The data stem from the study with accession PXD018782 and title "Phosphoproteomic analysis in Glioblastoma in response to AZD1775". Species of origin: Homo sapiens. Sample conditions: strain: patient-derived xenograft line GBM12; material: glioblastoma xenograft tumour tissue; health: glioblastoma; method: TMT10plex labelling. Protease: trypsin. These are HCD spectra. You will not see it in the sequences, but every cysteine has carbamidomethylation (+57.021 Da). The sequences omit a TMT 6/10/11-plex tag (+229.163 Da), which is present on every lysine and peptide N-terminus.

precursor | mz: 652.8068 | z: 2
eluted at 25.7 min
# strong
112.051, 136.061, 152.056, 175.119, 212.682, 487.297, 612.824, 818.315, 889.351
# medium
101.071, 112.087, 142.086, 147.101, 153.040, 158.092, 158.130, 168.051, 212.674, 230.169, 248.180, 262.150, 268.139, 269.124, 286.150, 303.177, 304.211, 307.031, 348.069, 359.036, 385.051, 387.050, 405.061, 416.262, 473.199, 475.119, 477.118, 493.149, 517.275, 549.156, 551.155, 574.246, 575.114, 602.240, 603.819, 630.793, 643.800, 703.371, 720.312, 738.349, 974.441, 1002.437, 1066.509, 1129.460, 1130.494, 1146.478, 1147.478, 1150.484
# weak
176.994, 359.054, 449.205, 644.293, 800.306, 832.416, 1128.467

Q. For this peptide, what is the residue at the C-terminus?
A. Arginine, symbol R.

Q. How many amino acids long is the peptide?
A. It contains 8 residues.

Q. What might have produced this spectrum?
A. Y(ph)ETDAIQR
Confidence: near certain, 99%

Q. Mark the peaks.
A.
* 101.07 = imm. Q
* 112.09 = imm. R-NH3
* 158.09 = y1-NH3
* 175.12 = y1
* 230.17 = whole tag
* 286.15 = y2-NH3
* 303.18 = y2
* 416.26 = y3
* 473.20 = b1
* 487.30 = y4
* 574.25 = a2
* 602.24 = b2
* 603.82 = p-H3PO4++
* 643.80 = p-H2O++
* 644.29 = p-NH3++
* 703.37 = y6
* 800.31 = b4-H2O
* 818.32 = b4
* 832.42 = y7
* 889.35 = b5
* 974.44 = a6
* 1002.44 = b6
* 1130.49 = b7

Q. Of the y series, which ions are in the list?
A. y1, y2, y3, y4, y6 and y7.